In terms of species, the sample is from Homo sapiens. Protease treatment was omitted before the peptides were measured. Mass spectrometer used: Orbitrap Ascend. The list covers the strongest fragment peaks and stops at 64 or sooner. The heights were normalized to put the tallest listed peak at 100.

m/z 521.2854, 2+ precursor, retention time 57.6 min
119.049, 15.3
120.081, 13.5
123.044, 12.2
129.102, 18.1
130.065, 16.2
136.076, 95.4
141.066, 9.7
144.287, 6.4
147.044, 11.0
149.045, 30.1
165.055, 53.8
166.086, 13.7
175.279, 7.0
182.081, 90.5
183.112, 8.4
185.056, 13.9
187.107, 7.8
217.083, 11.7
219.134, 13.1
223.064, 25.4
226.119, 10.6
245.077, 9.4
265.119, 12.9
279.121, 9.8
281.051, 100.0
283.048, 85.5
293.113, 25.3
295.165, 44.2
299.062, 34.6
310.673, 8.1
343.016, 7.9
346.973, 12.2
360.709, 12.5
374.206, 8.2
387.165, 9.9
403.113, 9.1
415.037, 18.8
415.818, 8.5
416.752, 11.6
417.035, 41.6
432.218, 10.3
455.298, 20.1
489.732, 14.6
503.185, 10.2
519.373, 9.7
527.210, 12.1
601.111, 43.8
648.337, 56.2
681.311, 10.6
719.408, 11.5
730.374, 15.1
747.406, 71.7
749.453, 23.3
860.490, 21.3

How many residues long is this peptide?
8 residues long.

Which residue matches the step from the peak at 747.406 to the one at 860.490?
That is a gap of 113.084, so it matches leucine or isoleucine (L/I) (residue mass 113.084).

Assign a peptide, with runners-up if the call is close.
YEKQVVLY [fairly confident]

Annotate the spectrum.
  136.076 Imm-Y
  182.081 y1
  265.119 a2
  293.113 b2
  295.165 y2
  374.206 b6 2+
  455.298 int KQVV
  648.337 b5
  719.408 a6
  730.374 b6-NH3
  747.406 b6
  749.453 y6
  860.490 b7

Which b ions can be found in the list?
b2, b5, b6 and b7.

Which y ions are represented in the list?
y1, y2 and y6.

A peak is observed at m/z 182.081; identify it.
The signal at m/z 182.081 corresponds to y1, namely the last residue (Y), charge 1+.